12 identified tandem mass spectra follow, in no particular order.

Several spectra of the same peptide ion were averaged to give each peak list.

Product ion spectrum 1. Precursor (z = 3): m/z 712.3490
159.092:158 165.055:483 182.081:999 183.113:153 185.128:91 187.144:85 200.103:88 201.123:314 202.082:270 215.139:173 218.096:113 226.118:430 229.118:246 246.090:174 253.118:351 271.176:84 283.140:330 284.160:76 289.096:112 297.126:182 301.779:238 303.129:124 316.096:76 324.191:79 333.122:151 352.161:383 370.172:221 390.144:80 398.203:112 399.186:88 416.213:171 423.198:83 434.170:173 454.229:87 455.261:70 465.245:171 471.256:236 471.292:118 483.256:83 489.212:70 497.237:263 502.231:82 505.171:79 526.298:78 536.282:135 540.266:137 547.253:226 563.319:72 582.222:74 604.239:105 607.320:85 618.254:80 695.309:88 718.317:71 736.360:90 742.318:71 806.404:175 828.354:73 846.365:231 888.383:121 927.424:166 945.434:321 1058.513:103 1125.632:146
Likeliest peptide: EVLDTC(cam)QVIAEAPQGSIAAY
Certainty: 90%
Mods: carbamidomethylation on C6
Molecular formula: C92H147N23O33S
Fragment ions: {"y1+": 182.081, "a2+": 201.123, "b2+": 229.118, "y2+": 253.118, "int. PQG": 283.140, "b3-H2O+": 324.191, "int. PQGS": 370.172, "int. TC(cam)Q": 390.144, "int. PQGSI": 483.256, "int. TC(cam)QV": 489.212, "int. DTC(cam)Q": 505.171, "b5-H2O+": 540.266, "y8+": 806.404, "b7-H2O+": 828.354, "b7+": 846.365, "b8-H2O+": 927.424, "b8+": 945.434, "b9+": 1058.513}

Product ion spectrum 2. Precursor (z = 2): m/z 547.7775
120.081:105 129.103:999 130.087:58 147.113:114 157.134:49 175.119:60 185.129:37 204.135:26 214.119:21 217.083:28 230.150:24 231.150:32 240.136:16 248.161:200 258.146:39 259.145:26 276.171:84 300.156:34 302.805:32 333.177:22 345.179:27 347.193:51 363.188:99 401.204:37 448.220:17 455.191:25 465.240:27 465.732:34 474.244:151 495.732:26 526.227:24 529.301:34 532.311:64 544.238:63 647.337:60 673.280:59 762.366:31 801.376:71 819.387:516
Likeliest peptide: FKGDDGKAEK
Certainty: 99%
Mods: none
Molecular formula: C47H75N13O17
Fragment ions: {"immonium F": 120.081, "y1-H2O+": 129.103, "y1-NH3+": 130.087, "y1+": 147.113, "y2-H2O+": 258.146, "b2-NH3+": 259.145, "b2+": 276.171, "y3+": 347.193, "b8-H2O++": 401.204, "b4+": 448.220, "y9-H2O++": 465.240, "y9++": 474.244, "y5+": 532.311, "y6+": 647.337, "y7+": 762.366}

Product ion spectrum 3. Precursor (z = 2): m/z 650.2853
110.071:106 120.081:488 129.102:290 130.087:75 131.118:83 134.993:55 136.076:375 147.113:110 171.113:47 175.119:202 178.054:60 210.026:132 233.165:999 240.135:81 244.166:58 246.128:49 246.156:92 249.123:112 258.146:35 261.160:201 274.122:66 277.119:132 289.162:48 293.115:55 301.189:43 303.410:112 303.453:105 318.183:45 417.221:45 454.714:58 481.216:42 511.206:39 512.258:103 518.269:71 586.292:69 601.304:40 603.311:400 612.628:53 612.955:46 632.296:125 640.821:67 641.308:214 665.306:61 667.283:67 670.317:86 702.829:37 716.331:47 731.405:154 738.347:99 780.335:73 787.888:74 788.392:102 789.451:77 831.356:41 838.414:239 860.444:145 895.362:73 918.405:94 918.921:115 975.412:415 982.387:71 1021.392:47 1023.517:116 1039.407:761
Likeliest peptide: FIGSDDM(ox)TQNR
Certainty: 99%
Mods: oxidation on M7
Molecular formula: C52H82N16O21S
Fragment ions: {"immonium F": 120.081, "y1+": 175.119, "a2+": 233.165, "int. IGS-H2O": 240.135, "int. IGS": 258.146, "b2+": 261.160, "y2+": 289.162, "b3+": 318.183, "y3+": 417.221, "y9-H2O++": 511.206, "y4+": 518.269, "y5-CH4SO+": 601.304, "y5+": 665.306, "y6-CH4SO+": 716.331, "y6+": 780.335, "y7-CH4SO+": 831.356, "y7+": 895.362, "y8-CH4SO+": 918.405, "y9-CH4SO+": 975.412, "y8+": 982.387, "y9-H2O+": 1021.392, "y9+": 1039.407}

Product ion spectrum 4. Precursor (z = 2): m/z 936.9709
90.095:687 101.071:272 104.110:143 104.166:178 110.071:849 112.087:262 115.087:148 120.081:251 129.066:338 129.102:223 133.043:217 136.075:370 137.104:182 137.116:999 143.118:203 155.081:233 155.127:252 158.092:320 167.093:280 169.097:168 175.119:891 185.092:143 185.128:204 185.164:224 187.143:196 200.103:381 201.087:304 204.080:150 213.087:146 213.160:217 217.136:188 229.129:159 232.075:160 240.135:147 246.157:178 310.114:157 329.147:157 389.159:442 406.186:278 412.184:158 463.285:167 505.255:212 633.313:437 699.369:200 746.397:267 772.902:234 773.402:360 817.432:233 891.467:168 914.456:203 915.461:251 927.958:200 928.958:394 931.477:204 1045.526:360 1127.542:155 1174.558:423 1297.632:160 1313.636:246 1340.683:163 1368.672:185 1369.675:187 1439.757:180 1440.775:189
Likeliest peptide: GAAETIRENNALGAVC(cam)AR
Certainty: 99%
Mods: carbamidomethylation on C16
Molecular formula: C75H129N27O27S
Fragment ions: {"a2+": 101.071, "immonium R-NH3": 112.087, "b2+": 129.066, "immonium C(cam)": 133.043, "y1-NH3+": 158.092, "y1+": 175.119, "int. AL": 185.128, "b3+": 200.103, "int. AE": 201.087, "int. C(cam)A-CO": 204.080, "y2-NH3+": 229.129, "int. C(cam)A": 232.075, "y2+": 246.157, "b4+": 329.147, "y3-NH3+": 389.159, "y3+": 406.186, "b5-H2O+": 412.184, "y4+": 505.255, "y6+": 633.313, "y7+": 746.397, "y14++": 772.902, "y14++ iso1": 773.402, "y8+": 817.432, "y9-NH3+": 914.456, "precursor-H2O++": 927.958, "y9+": 931.477, "y10+": 1045.526, "b11+": 1127.542, "y11+": 1174.558, "y12-NH3+": 1313.636, "a14+": 1340.683, "b14+": 1368.672, "b14+ iso1": 1369.675}

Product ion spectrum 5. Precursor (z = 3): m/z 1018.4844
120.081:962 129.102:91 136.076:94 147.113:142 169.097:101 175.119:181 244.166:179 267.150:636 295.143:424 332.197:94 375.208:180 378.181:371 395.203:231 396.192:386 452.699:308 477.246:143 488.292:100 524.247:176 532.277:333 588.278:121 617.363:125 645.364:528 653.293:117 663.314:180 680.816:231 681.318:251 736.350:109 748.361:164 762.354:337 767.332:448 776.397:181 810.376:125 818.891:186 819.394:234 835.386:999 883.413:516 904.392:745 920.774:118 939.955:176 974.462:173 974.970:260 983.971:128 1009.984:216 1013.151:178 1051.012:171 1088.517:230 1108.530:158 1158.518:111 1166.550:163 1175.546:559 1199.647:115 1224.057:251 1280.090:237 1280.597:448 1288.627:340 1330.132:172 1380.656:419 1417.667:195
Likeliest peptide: FFTVLDDDRHNYLEISAIHNEEGYR
Certainty: 99%
Mods: none
Molecular formula: C136H197N37O44
Fragment ions: {"immonium F": 120.081, "immonium Y": 136.076, "y1+": 175.119, "a2+": 267.150, "b2+": 295.143, "b3-H2O+": 378.181, "y3+": 395.203, "b3+": 396.192, "y7++": 452.699, "b4-H2O+": 477.246, "y4+": 524.247, "y10++": 588.278, "y5+": 653.293, "b11++": 680.816, "b11++ iso1": 681.318, "b12++": 762.354, "y6+": 767.332, "b13-NH3++": 810.376, "b13++": 818.891, "b13++ iso1": 819.394, "b14++": 883.413, "y7+": 904.392, "b15++": 939.955, "b16-H2O++": 974.462, "b16-NH3++": 974.970, "b17-H2O++": 1009.984, "y17++": 1051.012, "y9+": 1088.517, "y18++": 1108.530, "y10-NH3+": 1158.518, "y10+": 1175.546, "y21++": 1280.090, "y21++ iso1": 1280.597, "y11+": 1288.627, "b22++": 1330.132, "y12+": 1417.667}

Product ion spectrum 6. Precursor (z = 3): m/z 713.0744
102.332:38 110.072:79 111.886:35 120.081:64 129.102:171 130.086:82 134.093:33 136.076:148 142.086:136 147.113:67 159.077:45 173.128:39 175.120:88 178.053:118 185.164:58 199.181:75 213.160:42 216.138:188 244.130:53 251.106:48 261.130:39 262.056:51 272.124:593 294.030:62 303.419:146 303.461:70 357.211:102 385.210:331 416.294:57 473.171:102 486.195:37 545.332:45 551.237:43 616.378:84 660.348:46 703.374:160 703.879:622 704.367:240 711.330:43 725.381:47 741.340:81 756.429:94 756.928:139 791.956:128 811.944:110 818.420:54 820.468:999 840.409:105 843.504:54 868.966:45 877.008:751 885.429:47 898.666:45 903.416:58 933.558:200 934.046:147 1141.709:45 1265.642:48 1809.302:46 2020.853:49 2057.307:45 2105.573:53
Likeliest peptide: GDVIIGANQQAVKNIAELRK
Certainty: 99%
Mods: none
Molecular formula: C92H161N29O29
Fragment ions: {"y1-H2O+": 129.102, "y1-NH3+": 130.086, "y1+": 147.113, "int. VI-CO": 185.164, "int. VI": 213.160, "a3+": 244.130, "b3+": 272.124, "a4+": 357.211, "b4+": 385.210, "y3+": 416.294, "y5+": 616.378, "y13++": 756.429, "y13++ iso1": 756.928, "y14++": 791.956, "y15-NH3++": 811.944, "y15++": 820.468, "y7+": 843.504, "y16++": 877.008, "y17++": 933.558, "y17++ iso1": 934.046, "y10+": 1141.709}

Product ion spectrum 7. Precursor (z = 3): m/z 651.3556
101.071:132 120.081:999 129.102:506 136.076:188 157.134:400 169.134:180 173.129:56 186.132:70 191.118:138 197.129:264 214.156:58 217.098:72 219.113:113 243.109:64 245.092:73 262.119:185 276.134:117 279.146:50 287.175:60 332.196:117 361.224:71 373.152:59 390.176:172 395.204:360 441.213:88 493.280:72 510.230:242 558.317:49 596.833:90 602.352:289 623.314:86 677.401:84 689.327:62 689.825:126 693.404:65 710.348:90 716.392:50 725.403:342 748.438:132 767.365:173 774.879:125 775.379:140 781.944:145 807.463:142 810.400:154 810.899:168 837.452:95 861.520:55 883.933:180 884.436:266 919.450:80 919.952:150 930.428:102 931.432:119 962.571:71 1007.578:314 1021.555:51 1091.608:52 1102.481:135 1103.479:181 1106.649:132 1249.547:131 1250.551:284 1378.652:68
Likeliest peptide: FNQIGSLTETLAAIKM(ox)AK
Certainty: 99%
Mods: oxidation on M16
Molecular formula: C86H146N22O27S
Fragment ions: {"immonium Q": 101.071, "immonium F": 120.081, "y1-H2O+": 129.102, "b2-NH3+": 245.092, "b2+": 262.119, "b3-NH3+": 373.152, "b3+": 390.176, "y4+": 493.280, "y11++": 596.833, "y6+": 677.401, "y14-CH4SO++": 693.404, "y14-H2O++": 716.392, "y14++": 725.403, "y7+": 748.438, "y15++": 781.944, "y8+": 861.520, "y9+": 962.571, "y10+": 1091.608}

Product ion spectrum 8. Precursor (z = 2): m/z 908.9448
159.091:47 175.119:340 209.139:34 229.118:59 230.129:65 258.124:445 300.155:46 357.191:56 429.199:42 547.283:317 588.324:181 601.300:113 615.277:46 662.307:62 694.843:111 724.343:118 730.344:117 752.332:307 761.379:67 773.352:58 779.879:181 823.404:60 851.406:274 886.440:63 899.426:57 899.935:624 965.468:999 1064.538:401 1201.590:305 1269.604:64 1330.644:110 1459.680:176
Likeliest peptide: EVAEAWEVLSDEQRR
Certainty: 90%
Mods: none
Molecular formula: C77H121N23O28
Fragment ions: {"immonium W": 159.091, "y1+": 175.119, "b2+": 229.118, "b3+": 300.155, "b4+": 429.199, "y4+": 588.324, "y11++": 694.843, "y6-NH3+": 773.352, "y7-NH3+": 886.440, "precursor-H2O++": 899.935}

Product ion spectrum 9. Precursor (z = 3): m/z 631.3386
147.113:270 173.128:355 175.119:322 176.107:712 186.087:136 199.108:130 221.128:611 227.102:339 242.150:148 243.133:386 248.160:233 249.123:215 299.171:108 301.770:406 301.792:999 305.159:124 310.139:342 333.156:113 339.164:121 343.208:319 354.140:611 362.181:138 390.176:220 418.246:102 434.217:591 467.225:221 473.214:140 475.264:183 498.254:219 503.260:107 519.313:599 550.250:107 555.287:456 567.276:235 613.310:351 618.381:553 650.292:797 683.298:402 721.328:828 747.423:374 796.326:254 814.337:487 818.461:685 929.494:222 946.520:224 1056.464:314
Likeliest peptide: FTPETVASLQAEVGTLTK
Certainty: 90%
Mods: none
Molecular formula: C84H138N20O29
Fragment ions: {"y1+": 147.113, "a2+": 221.128, "y2+": 248.160, "b2+": 249.123, "int. PETVA": 498.254, "y5+": 519.313, "y6+": 618.381, "y7+": 747.423, "y8+": 818.461, "y9-NH3+": 929.494}

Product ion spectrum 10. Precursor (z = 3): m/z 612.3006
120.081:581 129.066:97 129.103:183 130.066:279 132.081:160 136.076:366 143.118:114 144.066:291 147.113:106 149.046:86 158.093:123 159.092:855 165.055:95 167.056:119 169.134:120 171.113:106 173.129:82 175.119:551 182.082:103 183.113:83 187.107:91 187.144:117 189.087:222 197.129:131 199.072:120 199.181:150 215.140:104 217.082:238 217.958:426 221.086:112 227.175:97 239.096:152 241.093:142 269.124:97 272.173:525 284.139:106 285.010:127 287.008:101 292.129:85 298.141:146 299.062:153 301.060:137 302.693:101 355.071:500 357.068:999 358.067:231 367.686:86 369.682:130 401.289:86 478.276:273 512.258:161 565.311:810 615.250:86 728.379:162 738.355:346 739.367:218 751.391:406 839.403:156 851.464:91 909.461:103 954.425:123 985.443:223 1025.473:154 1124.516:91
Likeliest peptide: GALEHNFTDVWSGFVR
Certainty: 90%
Mods: none
Molecular formula: C84H119N23O24
Fragment ions: {"immonium F": 120.081, "b2+": 129.066, "y1-NH3+": 158.093, "immonium W": 159.092, "y1+": 175.119, "int. SGF": 292.129, "y6-NH3++": 367.686, "y4+": 478.276, "y5+": 565.311, "y6+": 751.391, "b9+": 985.443}

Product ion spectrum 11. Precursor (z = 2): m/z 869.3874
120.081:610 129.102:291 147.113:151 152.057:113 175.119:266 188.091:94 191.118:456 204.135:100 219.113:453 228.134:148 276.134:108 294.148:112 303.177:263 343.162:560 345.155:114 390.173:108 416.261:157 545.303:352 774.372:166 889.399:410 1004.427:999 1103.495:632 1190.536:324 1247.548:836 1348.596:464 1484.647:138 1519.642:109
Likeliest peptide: FAGNTGSVDDNDEIQR
Certainty: 99%
Mods: none
Molecular formula: C70H108N22O30
Fragment ions: {"immonium F": 120.081, "y1+": 175.119, "a2+": 191.118, "b2+": 219.113, "b3+": 276.134, "y2+": 303.177, "b4+": 390.173, "y3+": 416.261, "y4+": 545.303, "y6+": 774.372, "y7+": 889.399, "y8+": 1004.427, "y9+": 1103.495, "y10+": 1190.536, "y11+": 1247.548, "y12+": 1348.596}

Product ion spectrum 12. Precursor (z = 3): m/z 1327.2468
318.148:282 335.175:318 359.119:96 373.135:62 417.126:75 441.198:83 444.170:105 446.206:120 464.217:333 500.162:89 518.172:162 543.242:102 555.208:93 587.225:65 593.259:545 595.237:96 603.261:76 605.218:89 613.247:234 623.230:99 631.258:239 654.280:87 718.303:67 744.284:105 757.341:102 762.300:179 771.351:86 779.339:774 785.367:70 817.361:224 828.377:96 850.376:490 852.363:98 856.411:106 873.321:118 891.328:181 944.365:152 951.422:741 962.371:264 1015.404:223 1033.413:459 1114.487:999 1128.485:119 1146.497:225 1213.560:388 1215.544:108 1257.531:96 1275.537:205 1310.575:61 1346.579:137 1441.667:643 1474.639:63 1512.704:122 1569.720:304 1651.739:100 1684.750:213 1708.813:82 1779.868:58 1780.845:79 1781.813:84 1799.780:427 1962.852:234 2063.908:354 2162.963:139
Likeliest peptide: GDEDTIMEAALEAGAEDVVTYDDGAIDVYTAWEEMGK
Certainty: 99%
Mods: none
Molecular formula: C170H255N39O67S2
Fragment ions: {"y3-NH3+": 318.148, "y3+": 335.175, "int. DDGA": 359.119, "int. GAED": 373.135, "b4+": 417.126, "y4-H2O+": 446.206, "y4+": 464.217, "b5-H2O+": 500.162, "b5+": 518.172, "y5+": 593.259, "a6+": 603.261, "b6-H2O+": 613.247, "b6+": 631.258, "b7-H2O+": 744.284, "b7+": 762.300, "y6+": 779.339, "y14++": 785.367, "y7+": 850.376, "b8-H2O+": 873.321, "b9-H2O+": 944.365, "y8+": 951.422, "b9+": 962.371, "b10-H2O+": 1015.404, "b10+": 1033.413, "y9+": 1114.487, "b11-H2O+": 1128.485, "b11+": 1146.497, "y10+": 1213.560, "b12-H2O+": 1257.531, "b12+": 1275.537, "y11-H2O+": 1310.575, "b13+": 1346.579, "y12+": 1441.667, "b15+": 1474.639, "y13+": 1512.704, "y14+": 1569.720, "y15+": 1684.750, "y16+": 1799.780, "y17+": 1962.852, "y18+": 2063.908, "y19+": 2162.963}

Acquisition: Derived from Escherichia coli. Peptides were fragmented with HCD.